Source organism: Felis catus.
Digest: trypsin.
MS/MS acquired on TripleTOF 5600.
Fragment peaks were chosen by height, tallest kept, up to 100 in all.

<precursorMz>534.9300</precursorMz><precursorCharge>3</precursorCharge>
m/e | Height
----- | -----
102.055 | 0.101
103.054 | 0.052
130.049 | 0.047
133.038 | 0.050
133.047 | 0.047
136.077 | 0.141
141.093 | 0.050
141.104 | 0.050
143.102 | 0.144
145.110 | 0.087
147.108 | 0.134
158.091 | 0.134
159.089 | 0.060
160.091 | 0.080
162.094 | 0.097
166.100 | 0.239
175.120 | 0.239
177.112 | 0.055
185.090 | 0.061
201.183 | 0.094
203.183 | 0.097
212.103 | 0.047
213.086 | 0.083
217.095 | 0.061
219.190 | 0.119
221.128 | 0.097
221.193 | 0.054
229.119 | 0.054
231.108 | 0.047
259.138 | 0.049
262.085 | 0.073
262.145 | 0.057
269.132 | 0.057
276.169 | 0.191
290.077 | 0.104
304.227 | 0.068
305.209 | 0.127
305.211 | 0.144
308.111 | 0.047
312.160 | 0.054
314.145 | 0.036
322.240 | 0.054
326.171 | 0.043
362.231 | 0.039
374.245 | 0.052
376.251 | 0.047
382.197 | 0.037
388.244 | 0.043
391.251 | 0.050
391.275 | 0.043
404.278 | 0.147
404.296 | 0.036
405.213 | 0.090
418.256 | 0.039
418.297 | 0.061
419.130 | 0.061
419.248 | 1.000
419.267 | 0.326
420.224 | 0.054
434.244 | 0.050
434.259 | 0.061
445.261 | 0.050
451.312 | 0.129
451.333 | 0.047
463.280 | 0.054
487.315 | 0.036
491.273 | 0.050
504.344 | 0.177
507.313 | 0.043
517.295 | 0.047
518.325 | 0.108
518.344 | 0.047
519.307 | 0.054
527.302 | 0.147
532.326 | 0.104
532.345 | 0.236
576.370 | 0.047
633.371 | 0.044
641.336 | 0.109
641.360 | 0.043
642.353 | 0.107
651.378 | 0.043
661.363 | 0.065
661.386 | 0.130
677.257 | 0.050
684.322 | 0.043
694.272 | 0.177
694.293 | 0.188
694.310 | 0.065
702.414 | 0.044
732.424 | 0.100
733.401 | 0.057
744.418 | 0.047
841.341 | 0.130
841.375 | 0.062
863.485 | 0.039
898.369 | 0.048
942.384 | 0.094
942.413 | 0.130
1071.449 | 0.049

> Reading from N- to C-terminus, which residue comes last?
R = arginine.

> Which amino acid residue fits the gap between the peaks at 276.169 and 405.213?
The residue matching the gap of 129.044 is glutamate (E), residue mass 129.043.

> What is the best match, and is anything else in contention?
[iTRAQ8plex]-NLETFC[Carbamidomethyl]EETR 0.99

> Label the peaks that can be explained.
{"imm. E": 102.055, "y1": 175.120, "y2": 276.169, "y3": 405.213, "a2": 504.344, "b2": 532.345, "b3": 661.386, "y5-NH3": 677.257, "y5": 694.293, "b4-H2O": 744.418, "y7": 942.413, "y8": 1071.449}

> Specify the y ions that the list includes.
y1, y2, y3, y5, y7 and y8.